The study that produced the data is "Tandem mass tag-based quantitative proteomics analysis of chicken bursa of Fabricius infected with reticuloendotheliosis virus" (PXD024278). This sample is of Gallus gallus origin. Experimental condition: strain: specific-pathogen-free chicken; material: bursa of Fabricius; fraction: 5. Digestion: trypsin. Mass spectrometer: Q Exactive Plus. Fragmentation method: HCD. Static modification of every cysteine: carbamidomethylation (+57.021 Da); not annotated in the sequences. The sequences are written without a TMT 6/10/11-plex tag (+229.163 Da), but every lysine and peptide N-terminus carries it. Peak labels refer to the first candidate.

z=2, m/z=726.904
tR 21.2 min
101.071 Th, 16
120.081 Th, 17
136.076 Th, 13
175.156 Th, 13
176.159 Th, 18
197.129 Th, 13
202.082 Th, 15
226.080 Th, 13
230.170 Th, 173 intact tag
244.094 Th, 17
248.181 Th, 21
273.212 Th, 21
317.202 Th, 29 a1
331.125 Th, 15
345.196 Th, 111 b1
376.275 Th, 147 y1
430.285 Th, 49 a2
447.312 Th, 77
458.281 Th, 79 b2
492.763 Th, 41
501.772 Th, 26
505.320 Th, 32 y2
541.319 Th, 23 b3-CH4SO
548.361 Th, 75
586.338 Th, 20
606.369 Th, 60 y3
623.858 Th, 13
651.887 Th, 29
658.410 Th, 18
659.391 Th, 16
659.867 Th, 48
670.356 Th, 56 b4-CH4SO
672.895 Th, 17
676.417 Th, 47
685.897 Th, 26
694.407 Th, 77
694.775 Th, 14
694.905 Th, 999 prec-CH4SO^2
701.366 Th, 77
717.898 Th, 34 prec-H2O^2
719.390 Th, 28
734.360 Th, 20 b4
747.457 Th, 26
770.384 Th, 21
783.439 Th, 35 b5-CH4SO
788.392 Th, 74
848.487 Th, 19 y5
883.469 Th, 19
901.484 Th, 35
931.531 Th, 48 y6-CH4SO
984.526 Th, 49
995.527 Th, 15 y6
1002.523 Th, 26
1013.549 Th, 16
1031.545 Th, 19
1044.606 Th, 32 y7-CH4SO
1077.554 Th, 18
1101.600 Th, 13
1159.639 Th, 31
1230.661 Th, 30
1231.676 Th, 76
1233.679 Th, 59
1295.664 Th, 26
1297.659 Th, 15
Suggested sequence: DLM(+15.99)EITEK 0.99
PTMs: oxidation on M3
Formula: C57[13C]8H111N11[15N]2O21S
Share of listed intensity explained: 58%
Bonds covered: 7 of 7
Likely also present: DIQDSLTVSNEAQTAK/3 at m/z 726.73, with y2 at 447.312; y3 at 548.361; b3 at 586.338; y4 at 676.417; b4 at 701.366; y5 at 747.457; b6 at 901.484; b7 at 1002.523; b8 at 1101.600